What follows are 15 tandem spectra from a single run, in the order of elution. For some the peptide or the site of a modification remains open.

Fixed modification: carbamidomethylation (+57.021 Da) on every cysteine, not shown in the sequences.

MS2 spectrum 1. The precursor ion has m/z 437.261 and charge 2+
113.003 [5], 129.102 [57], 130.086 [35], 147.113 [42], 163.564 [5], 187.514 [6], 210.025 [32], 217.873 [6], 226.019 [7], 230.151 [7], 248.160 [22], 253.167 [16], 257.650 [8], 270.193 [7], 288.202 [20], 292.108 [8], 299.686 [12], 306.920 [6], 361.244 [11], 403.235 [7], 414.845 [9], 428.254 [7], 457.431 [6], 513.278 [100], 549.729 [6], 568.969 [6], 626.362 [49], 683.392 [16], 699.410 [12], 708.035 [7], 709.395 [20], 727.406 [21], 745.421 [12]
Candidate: LRQDLTK
Confidence in the match: 0.65
Lower-ranked matches: another sequence or form - 0.35
Peaks accounted for: b4 at 513.278 | y1-H2O at 129.102 | b5 at 626.362 | y1 at 147.113 | y1-NH3 at 130.086 | y2 at 248.160 | b6 at 727.406 | b6-H2O at 709.395 | b2-NH3 at 253.167 | a6 at 699.410 | y3 at 361.244 | y2-H2O at 230.151 | precursor-H2O(2+) at 428.254 | b2 at 270.193

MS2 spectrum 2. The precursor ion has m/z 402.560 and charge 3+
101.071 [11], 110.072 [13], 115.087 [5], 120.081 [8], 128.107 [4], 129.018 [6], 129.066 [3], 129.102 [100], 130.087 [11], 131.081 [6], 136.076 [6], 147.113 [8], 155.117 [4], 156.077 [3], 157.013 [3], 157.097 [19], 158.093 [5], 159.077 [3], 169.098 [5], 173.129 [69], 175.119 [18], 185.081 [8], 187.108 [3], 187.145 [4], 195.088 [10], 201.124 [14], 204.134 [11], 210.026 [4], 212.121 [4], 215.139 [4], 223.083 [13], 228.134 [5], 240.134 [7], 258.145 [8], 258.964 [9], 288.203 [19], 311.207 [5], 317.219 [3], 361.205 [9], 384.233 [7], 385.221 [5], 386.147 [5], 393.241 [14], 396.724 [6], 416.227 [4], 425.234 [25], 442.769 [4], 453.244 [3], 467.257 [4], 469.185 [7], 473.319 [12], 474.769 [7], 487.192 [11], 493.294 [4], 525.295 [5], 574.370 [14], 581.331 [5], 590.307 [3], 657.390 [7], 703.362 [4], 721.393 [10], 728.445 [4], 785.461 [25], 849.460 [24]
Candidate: GVTVGAM[+15.9949]TGLRK
Confidence in the match: 0.99
Modifications: oxidation on M7 | Formula: C50H92N16O16S
Peaks accounted for: a2 at 129.102 | internal VT-CO at 173.129 | y8(2+) at 425.234 | y8-CH4SO at 785.461 | y8 at 849.460 | b2 at 157.097 | y5 at 574.370 | internal VT at 201.124 | y4 at 473.319 | y1-NH3 at 130.087 | internal GA-CO at 101.071 | y6(2+) at 361.205 | b3 at 258.145 | y1 at 147.113 | y9(2+) at 474.769 | b3-H2O at 240.134 | y7(2+) at 396.724 | internal TG-CO at 131.081 | y10(2+) at 525.295 | internal VGA at 228.134 | y8-H2O(2+) at 416.227 | y10-CH4SO(2+) at 493.294 | b6-H2O at 467.257 | y7-CH4SO at 728.445 | y9-CH4SO(2+) at 442.769 | internal TG at 159.077 | internal GA at 129.066

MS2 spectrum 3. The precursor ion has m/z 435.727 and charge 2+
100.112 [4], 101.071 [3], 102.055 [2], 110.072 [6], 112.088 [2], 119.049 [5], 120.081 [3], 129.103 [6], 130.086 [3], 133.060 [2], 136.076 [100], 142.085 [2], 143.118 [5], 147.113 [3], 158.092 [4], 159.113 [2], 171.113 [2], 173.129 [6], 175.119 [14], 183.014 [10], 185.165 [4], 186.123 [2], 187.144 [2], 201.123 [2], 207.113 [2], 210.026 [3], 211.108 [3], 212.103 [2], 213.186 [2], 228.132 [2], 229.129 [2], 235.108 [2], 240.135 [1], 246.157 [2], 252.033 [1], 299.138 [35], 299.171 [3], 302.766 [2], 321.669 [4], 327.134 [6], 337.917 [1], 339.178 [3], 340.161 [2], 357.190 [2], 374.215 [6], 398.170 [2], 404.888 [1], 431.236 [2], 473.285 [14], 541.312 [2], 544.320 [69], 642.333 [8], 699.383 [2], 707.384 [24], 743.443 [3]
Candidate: YYAVQAR
Confidence in the match: 0.99
Modifications: none | Formula: C40H59N11O11
Peaks accounted for: Imm-Y at 136.076 | y5 at 544.320 | a2 at 299.138 | y6 at 707.384 | y1 at 175.119 | y4 at 473.285 | y3 at 374.215 | b2 at 327.134 | internal AV-CO at 143.118 | y1-NH3 at 158.092 | internal AVQ at 299.171 | Imm-Q at 101.071 | internal YA at 235.108 | y3-NH3 at 357.190 | internal AV at 171.113 | y2-NH3 at 229.129 | y2 at 246.157 | internal YA-CO at 207.113 | Imm-R-NH3 at 112.088 | b3 at 398.170

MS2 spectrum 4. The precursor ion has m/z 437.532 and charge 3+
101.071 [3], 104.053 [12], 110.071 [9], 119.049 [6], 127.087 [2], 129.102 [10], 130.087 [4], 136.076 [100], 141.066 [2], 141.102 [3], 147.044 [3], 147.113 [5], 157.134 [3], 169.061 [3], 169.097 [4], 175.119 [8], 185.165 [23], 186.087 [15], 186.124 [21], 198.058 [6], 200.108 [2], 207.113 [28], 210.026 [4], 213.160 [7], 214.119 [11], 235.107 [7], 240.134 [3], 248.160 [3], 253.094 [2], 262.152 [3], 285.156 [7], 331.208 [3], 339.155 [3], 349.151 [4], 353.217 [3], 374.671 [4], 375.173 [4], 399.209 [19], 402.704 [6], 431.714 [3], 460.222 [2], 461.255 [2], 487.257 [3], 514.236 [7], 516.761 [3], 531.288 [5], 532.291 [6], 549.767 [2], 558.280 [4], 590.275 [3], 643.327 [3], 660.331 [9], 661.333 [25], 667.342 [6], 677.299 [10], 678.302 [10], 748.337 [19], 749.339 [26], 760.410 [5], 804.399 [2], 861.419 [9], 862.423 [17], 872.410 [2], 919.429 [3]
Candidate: MM[+15.9949]LDHYQQTK
Confidence in the match: 0.75
Lower-ranked matches: M[+15.9949]MLDHYQQTK - 0.25
The fragments leave the site open.
Peaks accounted for (first sequence): Imm-Y at 136.076 | Imm-M at 104.053 | y1-H2O at 129.102 | Imm-H at 110.071 | y5 at 667.342 | y6(2+) at 402.704 | y1 at 147.113 | y9-CH4SO(2+) at 558.280 | y1-NH3 at 130.087 | y9(2+) at 590.275 | y2 at 248.160 | y7 at 919.429 | y8(2+) at 516.761 | Imm-Q at 101.071 | y6 at 804.399 | y7(2+) at 460.222
Further peaks fit a co-eluting peptide: YANVIAYDHSR/3 at m/z 436.88, with y1 at 175.119 | b2 at 235.107 | y2 at 262.152 | b3 at 349.151 | y3 at 399.209 | y4 at 514.236 | y5 at 677.299 | y6 at 748.337 | y7 at 861.419

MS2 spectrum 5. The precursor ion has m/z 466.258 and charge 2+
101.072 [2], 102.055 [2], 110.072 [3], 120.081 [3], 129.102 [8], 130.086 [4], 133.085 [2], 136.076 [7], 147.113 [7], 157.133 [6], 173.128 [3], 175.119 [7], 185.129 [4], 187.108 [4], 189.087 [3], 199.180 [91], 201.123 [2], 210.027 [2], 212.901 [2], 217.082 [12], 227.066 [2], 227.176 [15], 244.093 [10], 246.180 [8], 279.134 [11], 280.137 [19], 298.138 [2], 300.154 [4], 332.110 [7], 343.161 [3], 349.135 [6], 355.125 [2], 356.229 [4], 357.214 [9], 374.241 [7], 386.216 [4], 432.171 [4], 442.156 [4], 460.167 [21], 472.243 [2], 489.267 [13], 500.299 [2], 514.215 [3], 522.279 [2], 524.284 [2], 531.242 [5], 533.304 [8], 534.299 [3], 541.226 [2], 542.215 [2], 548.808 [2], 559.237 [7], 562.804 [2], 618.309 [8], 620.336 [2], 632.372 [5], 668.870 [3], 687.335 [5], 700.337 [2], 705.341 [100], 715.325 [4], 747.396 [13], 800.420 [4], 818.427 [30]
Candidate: LLSEDQVK
Confidence in the match: 0.99
Modifications: none | Formula: C40H70N10O15
Peaks accounted for: y6 at 705.341 | a2 at 199.180 | y7 at 818.427 | internal SEDQ at 460.167 | b2 at 227.176 | y4 at 489.267 | internal SE at 217.082 | internal DQ at 244.093 | y3-NH3 at 357.214 | y2 at 246.180 | y1-H2O at 129.102 | y5 at 618.309 | internal SED at 332.110 | y1 at 147.113 | y3 at 374.241 | y6-H2O at 687.335 | y1-NH3 at 130.086 | y7-H2O at 800.420 | y3-H2O at 356.229 | internal DQV at 343.161 | internal SE-CO at 189.087 | internal LS-CO at 173.128 | Imm-E at 102.055 | y4-NH3 at 472.243 | Imm-Q at 101.072 | internal LS at 201.123

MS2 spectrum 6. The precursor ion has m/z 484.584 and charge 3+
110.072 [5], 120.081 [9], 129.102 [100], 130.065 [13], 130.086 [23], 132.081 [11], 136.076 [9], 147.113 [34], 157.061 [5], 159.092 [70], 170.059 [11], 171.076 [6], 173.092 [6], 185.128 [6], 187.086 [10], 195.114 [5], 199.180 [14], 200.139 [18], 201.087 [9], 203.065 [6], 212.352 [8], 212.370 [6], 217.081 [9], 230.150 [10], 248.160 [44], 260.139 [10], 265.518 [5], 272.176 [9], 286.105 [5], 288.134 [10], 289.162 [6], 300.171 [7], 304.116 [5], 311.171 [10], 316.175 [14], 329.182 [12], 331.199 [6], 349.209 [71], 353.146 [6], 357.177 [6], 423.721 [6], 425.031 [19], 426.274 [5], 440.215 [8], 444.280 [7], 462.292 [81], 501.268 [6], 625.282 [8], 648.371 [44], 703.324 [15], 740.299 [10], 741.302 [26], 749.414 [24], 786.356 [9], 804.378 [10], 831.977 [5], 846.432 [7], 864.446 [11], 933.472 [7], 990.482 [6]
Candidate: AKEATSDTWITTK
Confidence in the match: 0.99
Modifications: none | Formula: C63H102N16O23
Peaks accounted for: y1-H2O at 129.102 | y4 at 462.292 | y3 at 349.209 | Imm-W at 159.092 | y5 at 648.371 | y2 at 248.160 | y1 at 147.113 | y6 at 749.414 | y1-NH3 at 130.086 | b2 at 200.139 | b7 at 703.324 | y5-NH3(2+) at 316.175 | b3 at 329.182 | y7 at 864.446 | y2-H2O at 230.150 | b8 at 804.378 | b3-H2O at 311.171 | internal TW-CO at 260.139 | internal TW at 288.134 | internal DT at 217.081 | internal WI-CO at 272.176 | internal EA at 201.087 | b8-H2O at 786.356 | y4-H2O at 444.280 | internal WI at 300.171 | y7-H2O at 846.432 | y8-H2O at 933.472 | y3-H2O at 331.199 | b5 at 501.268 | internal AT at 173.092 | internal SD at 203.065 | y7-H2O(2+) at 423.721 | internal TSD-H2O at 286.105 | internal TSD at 304.116

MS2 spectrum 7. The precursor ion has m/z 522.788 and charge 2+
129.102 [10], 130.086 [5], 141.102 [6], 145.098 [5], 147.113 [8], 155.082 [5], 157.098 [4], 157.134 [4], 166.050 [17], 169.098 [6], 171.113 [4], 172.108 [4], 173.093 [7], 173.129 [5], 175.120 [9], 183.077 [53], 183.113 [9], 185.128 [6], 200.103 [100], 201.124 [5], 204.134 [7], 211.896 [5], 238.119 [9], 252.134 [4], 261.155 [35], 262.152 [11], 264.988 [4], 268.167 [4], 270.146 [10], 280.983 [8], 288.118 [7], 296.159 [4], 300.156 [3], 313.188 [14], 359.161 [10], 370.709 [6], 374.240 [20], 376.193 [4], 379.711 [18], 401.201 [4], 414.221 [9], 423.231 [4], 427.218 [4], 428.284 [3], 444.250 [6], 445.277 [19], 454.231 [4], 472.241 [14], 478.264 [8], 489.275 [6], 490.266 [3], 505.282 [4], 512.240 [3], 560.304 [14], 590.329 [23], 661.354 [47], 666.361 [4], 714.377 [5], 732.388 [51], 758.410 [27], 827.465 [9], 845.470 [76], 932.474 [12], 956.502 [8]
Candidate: AQLATDALGGK
Confidence in the match: 0.99
Modifications: none | Formula: C44H77N13O16
Peaks accounted for: b2 at 200.103 | y9 at 845.470 | b2-NH3 at 183.077 | y8 at 732.388 | y7 at 661.354 | y3 at 261.155 | y4 at 374.240 | y5 at 445.277 | b3 at 313.188 | y6 at 560.304 | y1-H2O at 129.102 | y9-H2O at 827.465 | y10-H2O(2+) at 478.264 | y10-NH3 at 956.502 | y1 at 147.113 | internal ATD at 288.118 | y2 at 204.134 | internal AT at 173.093 | internal LA at 185.128 | y8-H2O at 714.377 | internal AT-H2O at 155.082 | y1-NH3 at 130.086 | internal AT-CO at 145.098 | internal LA-CO at 157.134 | a2 at 172.108 | internal LATD at 401.201 | internal LG at 171.113 | b3-NH3 at 296.159 | internal DAL at 300.156
Further peaks fit a co-eluting peptide: LSSPATLNSR/2 at m/z 523.29, with y1 at 175.120 | b2 at 201.124 | y2 at 262.152 | y3 at 376.193 | y4 at 489.275 | y5 at 590.329 | y7 at 758.410 | y9 at 932.474

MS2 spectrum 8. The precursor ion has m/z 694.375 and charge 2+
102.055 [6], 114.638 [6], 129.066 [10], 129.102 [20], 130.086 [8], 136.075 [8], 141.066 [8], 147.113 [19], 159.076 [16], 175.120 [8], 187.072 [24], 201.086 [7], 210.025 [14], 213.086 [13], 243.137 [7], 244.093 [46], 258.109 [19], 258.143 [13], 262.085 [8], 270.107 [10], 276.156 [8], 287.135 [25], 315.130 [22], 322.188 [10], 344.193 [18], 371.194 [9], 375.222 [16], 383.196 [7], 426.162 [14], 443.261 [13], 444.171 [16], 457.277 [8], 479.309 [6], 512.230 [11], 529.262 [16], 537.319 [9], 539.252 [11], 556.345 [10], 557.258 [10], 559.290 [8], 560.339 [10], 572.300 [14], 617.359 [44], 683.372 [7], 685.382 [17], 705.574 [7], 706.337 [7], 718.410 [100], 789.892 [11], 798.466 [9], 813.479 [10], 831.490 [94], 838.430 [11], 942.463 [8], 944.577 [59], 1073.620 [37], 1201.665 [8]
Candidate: GEGAELLTGGKVEK
Confidence in the match: 0.99
Modifications: none | Formula: C59H102N16O22
Peaks accounted for: y7 at 718.410 | y8 at 831.490 | y9 at 944.577 | b3 at 244.093 | y6 at 617.359 | y10 at 1073.620 | a4 at 287.135 | b2 at 187.072 | b4 at 315.130 | y1-H2O at 129.102 | y1 at 147.113 | internal EGA at 258.109 | internal TGGK at 344.193 | y3 at 375.222 | a2 at 159.076 | b5 at 444.171 | a6 at 529.262 | b5-H2O at 426.162 | y2-H2O at 258.143 | b6-H2O at 539.252 | y5 at 560.339 | internal GA at 129.066 | y8-H2O at 813.479 | b6 at 557.258 | internal GAEL at 371.194 | y10(2+) at 537.319 | y2 at 276.156 | y12 at 1201.665 | y1-NH3 at 130.086 | internal AE at 201.086 | Imm-E at 102.055

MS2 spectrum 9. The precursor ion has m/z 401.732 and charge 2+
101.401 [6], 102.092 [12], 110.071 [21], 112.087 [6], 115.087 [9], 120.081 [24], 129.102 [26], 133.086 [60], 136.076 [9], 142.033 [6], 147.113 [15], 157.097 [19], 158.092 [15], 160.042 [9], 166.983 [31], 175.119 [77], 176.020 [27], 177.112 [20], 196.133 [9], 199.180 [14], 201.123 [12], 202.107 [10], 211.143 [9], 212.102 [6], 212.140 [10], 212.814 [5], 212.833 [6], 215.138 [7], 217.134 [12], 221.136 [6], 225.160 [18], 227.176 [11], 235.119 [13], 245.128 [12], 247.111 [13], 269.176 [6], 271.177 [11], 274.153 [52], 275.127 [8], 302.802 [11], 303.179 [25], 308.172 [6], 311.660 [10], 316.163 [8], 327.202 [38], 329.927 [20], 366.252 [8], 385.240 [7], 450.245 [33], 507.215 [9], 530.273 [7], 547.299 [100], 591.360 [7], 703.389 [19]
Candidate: VGVPFAGR
Confidence in the match: 0.90
Modifications: none | Formula: C37H59N11O9
Peaks accounted for: y5 at 547.299 | y1 at 175.119 | y5(2+) at 274.153 | y4 at 450.245 | a2 at 129.102 | y3 at 303.179 | Imm-F at 120.081 | b2 at 157.097 | y7 at 703.389 | y1-NH3 at 158.092 | internal PF at 245.128 | internal PF-CO at 217.134 | internal PFA at 316.163 | y5-NH3 at 530.273 | Imm-R-NH3 at 112.087

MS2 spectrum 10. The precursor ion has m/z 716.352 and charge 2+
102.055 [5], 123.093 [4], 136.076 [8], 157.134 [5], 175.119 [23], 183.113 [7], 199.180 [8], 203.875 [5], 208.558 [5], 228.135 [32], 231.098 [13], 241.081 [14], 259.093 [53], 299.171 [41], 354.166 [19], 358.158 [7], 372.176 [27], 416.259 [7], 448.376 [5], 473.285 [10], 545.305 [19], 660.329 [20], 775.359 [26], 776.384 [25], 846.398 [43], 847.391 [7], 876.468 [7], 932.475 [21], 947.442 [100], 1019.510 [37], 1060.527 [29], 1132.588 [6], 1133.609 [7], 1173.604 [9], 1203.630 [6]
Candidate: EELLTADDELQR
Confidence in the match: 0.99
Modifications: none | Formula: C59H98N16O25
Peaks accounted for: y8 at 947.442 | b2 at 259.093 | y7 at 846.398 | y9 at 1060.527 | b3 at 372.176 | y6 at 775.359 | y1 at 175.119 | y5 at 660.329 | y4 at 545.305 | b3-H2O at 354.166 | b2-H2O at 241.081 | a2 at 231.098 | y10 at 1173.604 | internal DEL at 358.158 | y3 at 416.259 | a1 at 102.055

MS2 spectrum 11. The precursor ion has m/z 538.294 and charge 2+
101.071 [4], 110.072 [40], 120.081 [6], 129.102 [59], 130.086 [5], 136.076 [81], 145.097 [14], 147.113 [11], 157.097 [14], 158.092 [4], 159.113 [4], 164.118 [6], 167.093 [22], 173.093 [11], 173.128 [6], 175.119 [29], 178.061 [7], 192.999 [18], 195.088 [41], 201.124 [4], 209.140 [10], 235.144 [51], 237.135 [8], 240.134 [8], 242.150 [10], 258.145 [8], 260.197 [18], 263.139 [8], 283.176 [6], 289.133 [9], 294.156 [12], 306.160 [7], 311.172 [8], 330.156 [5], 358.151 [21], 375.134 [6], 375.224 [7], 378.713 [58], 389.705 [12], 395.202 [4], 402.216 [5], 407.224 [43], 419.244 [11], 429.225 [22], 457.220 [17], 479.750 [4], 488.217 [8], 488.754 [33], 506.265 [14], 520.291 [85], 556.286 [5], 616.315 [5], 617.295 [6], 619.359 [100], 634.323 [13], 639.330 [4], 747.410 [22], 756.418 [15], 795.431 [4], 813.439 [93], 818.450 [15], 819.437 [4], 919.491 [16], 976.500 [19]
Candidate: GVTALQMDIK
Confidence in the match: 0.99
Modifications: none | Formula: C46H82N12O15S
Peaks accounted for: a2 at 129.102 | y6 at 747.410 | y2 at 260.197 | y8 at 919.491 | y7 at 818.450 | b2 at 157.097 | y4 at 506.265 | y5 at 634.323 | y1 at 147.113 | b4-H2O at 311.172 | b3 at 258.145 | b3-H2O at 240.134 | y3 at 375.224 | y5-NH3 at 617.295 | y5-H2O at 616.315 | y1-NH3 at 130.086 | Imm-Q at 101.071

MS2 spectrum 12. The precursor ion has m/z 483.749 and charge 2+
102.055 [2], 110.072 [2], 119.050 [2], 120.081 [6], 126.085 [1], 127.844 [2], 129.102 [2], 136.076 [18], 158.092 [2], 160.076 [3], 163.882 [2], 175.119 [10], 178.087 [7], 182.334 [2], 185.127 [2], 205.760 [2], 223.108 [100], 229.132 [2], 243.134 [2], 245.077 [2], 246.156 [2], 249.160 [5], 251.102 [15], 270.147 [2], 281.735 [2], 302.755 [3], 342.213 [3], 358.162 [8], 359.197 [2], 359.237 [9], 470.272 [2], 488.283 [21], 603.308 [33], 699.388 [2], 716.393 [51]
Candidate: SYLDELAR
Confidence in the match: 0.99
Modifications: none | Formula: C42H67N11O15
Peaks accounted for: a2 at 223.108 | y6 at 716.393 | y5 at 603.308 | y4 at 488.283 | Imm-Y at 136.076 | b2 at 251.102 | y1 at 175.119 | y3 at 359.237 | internal LDE at 358.162 | y3-NH3 at 342.213 | y4-H2O at 470.272 | internal DE at 245.077 | internal LA at 185.127 | Imm-E at 102.055 | internal EL at 243.134 | y2-NH3 at 229.132 | y2 at 246.156 | y1-NH3 at 158.092

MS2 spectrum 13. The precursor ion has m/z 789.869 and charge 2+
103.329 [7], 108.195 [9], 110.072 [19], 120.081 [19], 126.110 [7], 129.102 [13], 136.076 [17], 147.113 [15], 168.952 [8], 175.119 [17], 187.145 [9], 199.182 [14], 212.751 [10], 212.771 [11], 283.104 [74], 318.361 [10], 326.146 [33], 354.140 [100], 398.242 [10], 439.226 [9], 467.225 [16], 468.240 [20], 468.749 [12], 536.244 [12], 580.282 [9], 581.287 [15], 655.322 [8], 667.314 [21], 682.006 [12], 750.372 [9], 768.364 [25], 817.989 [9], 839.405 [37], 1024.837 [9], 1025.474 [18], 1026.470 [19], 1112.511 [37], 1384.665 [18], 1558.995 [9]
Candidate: [-17.0265]-QGNALSWATSGGSGFR
Confidence in the match: 0.99
Modifications: cyclisation to pyroglutamate on the N-terminus | Formula: C68H99N21O23
Peaks accounted for: b4 at 354.140 | b3 at 283.104 | y9 at 839.405 | y11 at 1112.511 | a4 at 326.146 | y8 at 768.364 | y7 at 667.314 | Imm-F at 120.081 | y10 13C at 1026.470 | y10 at 1025.474 | y1 at 175.119 | b5 at 467.225 | b6-H2O at 536.244 | a5 at 439.226 | y6 at 580.282

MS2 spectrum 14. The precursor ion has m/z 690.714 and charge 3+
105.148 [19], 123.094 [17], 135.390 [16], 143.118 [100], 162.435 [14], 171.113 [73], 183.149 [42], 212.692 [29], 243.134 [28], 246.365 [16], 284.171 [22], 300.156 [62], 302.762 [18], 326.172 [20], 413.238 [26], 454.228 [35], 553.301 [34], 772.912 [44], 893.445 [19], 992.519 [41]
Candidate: GIELIPLDQVVYFIADHK
Confidence in the match: 0.90
Modifications: none | Formula: C98H152N22O27
Peaks accounted for: a2 at 143.118 | b2 at 171.113 | b3 at 300.156 | y13(2+) at 772.912 | y8 at 992.519 | internal PLDQ at 454.228 | internal PLDQV at 553.301 | internal IE at 243.134 | b4 at 413.238 | y2 at 284.171 | internal PLD at 326.172 | y7 at 893.445

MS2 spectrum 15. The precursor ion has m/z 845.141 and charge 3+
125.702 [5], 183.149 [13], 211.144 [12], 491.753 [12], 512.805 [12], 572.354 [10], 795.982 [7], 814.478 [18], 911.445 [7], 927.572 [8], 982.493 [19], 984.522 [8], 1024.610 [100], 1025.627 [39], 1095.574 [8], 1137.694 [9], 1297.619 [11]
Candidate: LYHADTPLALSDVLPILENLGLR
Confidence in the match: 0.90
Modifications: none | Formula: C116H189N29O34
Peaks accounted for: y9 at 1024.610 | b9 at 982.493 | y7 at 814.478 | internal PL-CO at 183.149 | b9(2+) at 491.753 | internal PL at 211.144 | y9(2+) at 512.805 | b12 at 1297.619 | y5 at 572.354 | y10 at 1137.694 | y8 at 927.572 | b10 at 1095.574 | b8 at 911.445

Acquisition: Digested with trypsin.